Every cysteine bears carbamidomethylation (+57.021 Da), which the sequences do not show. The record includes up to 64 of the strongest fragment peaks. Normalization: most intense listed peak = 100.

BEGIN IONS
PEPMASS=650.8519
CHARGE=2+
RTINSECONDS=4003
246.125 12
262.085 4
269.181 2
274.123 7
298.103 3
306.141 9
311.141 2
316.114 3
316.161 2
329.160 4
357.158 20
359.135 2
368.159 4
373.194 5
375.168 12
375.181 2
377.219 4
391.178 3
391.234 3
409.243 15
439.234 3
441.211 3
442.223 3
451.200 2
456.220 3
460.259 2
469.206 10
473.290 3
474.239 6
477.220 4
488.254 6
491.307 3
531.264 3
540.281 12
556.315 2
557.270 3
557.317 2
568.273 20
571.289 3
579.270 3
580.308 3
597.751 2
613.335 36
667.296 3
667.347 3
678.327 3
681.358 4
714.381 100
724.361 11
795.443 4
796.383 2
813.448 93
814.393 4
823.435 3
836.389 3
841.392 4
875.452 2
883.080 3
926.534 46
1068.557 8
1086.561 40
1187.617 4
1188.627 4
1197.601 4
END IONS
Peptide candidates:
1) LTCLVTGFYVK: very high
Mods: only the fixed ones
Elemental formula: C61H97N13O16S
Calculated monoisotopic mass: 1299.6897 Da
Precursor mass error: -0.3 ppm
Bonds covered: 8 of 10
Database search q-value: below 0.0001
Observed mass: 1299.689 Da
Order taken from the database: Y9-K11
What each peak is:
246.125: int(CL-CO)
262.085: int(TC)
274.123: int(CL)
311.141: int(FY)
357.158: b3-H2O
368.159: int(GFY)
375.168: b3
391.234: y3-H2O
409.243: y3
460.259: a4
469.206: int(TGFY)
474.239: int(TCLV)
488.254: b4
556.315: y4
613.335: y5
714.381: y6
795.443: y7-H2O
813.448: y7
926.534: y8
1068.557: y9-H2O
1086.561: y9
1187.617: y10
1188.627: y10 isotope

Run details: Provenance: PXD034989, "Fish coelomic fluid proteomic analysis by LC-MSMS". Protease: trypsin. Mass spectrometer: timsTOF Pro.